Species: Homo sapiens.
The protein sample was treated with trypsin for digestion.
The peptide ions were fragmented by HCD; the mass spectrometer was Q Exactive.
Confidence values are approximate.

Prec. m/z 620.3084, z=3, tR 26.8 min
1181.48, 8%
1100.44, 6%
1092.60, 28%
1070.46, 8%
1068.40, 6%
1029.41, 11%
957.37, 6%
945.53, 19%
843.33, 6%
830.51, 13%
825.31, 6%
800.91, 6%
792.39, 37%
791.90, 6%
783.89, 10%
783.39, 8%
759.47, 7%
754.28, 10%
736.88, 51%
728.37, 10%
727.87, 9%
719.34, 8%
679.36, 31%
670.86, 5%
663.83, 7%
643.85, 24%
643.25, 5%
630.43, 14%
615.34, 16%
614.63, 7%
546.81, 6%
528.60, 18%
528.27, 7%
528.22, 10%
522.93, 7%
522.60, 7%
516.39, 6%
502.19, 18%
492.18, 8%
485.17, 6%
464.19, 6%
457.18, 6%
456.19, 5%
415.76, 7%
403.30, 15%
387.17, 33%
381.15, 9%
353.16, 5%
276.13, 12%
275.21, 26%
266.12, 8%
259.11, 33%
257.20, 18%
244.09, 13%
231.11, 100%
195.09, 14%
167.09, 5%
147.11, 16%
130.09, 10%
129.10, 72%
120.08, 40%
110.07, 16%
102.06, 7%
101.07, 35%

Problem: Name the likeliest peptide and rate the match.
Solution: [Gln->pyro-Glu]-QFQDAGHFDAENIKKK
Reliability: 99%

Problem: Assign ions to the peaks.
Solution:
- y1, 147.11
- y2, 275.21
- y3, 403.30
- y4, 516.39
- y5, 630.43
- y6, 759.47
- y7, 830.51
- y7++, 415.76
- y8, 945.53
- y9, 1092.60
- y9++, 546.81
- y10++, 615.34
- y11++, 643.85
- y12++, 679.36
- y13++, 736.88
- y14++, 800.91
- b2, 259.11
- b3, 387.17
- b4, 502.19
- b9, 1029.41
- b10, 1100.44
- y1-H2O, 129.10
- y1-NH3, 130.09
- y2-H2O, 257.20
- y13-H2O++, 727.87
- y13-NH3++, 728.37
- y14-H2O++, 791.90
- y14-NH3++, 792.39
- b4-NH3, 485.17
- a2, 231.11
- prec-NH3+++, 614.63
- internal GH-CO, 167.09
- internal GH, 195.09
- internal QD, 244.09
- internal AGH, 266.12
- internal FQ, 276.13
- internal DAGH, 381.15
- internal GHFD, 457.18
- Imm-Q, 101.07
- Imm-E, 102.06
- Imm-H, 110.07
- Imm-F, 120.08

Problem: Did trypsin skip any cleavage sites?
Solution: After K14 and K15; 2 in total.

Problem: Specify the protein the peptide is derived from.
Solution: Spectrin alpha chain, non-erythrocytic 1 (SPTAN1, Q13813), residues 743 to 758.